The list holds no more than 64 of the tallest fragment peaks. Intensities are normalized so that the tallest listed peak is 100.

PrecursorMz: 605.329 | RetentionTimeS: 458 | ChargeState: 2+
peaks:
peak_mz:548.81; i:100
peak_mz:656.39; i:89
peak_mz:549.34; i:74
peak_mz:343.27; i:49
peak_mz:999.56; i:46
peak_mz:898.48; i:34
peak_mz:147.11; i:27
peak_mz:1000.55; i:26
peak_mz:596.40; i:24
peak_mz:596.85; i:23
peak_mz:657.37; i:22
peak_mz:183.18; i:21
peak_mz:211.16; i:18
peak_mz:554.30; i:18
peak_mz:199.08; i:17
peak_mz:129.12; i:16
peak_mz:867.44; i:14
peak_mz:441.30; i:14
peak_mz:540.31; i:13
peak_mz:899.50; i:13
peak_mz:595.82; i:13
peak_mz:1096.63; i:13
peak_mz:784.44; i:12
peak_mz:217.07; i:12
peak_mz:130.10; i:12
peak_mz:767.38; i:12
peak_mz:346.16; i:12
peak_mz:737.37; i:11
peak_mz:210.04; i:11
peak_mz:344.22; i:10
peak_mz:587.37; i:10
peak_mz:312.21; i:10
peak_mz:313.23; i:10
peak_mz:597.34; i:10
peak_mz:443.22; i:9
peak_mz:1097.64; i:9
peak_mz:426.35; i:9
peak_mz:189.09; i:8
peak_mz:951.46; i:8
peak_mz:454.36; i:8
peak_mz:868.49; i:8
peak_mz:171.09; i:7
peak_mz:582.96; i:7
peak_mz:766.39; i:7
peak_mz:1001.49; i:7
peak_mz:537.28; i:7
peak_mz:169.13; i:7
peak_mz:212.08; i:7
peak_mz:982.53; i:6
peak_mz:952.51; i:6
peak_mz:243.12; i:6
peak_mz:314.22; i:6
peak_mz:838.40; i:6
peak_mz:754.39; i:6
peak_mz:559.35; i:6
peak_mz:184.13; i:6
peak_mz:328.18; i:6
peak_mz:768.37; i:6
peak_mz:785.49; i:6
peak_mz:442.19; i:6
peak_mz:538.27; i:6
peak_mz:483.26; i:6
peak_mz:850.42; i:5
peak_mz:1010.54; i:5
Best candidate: LPTNQPSEPVK - almost certain
PTMs: none
Formula: C53H88N14O18
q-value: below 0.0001
Protein match: DSBA oxidoreductase (Nmar_1181, A9A5S2)
Location: 71-81
Observed mass: 1208.643 Da
Fragment assignments: 129.12 -> y1-18, 147.11 -> y1, 183.18 -> a2, 211.16 -> b2, 312.21 -> b3, 343.27 -> y3, 426.35 -> b4, 454.36 -> y4-18, 537.28 -> b5-17, 548.81 -> y10^2, 554.30 -> b5, 559.35 -> y5, 596.40 -> precursor-18^2, 656.39 -> y6, 657.37 -> y6 isotope, 766.39 -> y7-18, 767.38 -> y7-17, 768.37 -> y7-17 isotope, 784.44 -> y7, 785.49 -> y7 isotope, 850.42 -> b8-17, 867.44 -> b8, 868.49 -> b8 isotope, 898.48 -> y8, 899.50 -> y8 isotope, 982.53 -> y9-17, 999.56 -> y9, 1000.55 -> y9 isotope, 1096.63 -> y10, 1097.64 -> y10 isotope

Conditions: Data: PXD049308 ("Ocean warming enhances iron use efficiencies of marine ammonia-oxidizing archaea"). The analysed material came from Nitrosopumilus maritimus SCM1. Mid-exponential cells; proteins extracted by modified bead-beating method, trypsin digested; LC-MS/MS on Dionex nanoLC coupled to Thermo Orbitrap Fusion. The sample: strain: SCM1; material: whole cells; medium: trace metal clean medium with 1 mM ammonia. Digestion protease: trypsin. Instrument = Orbitrap Fusion. Low-resolution MS/MS; allow 0.5 m/z on fragment masses.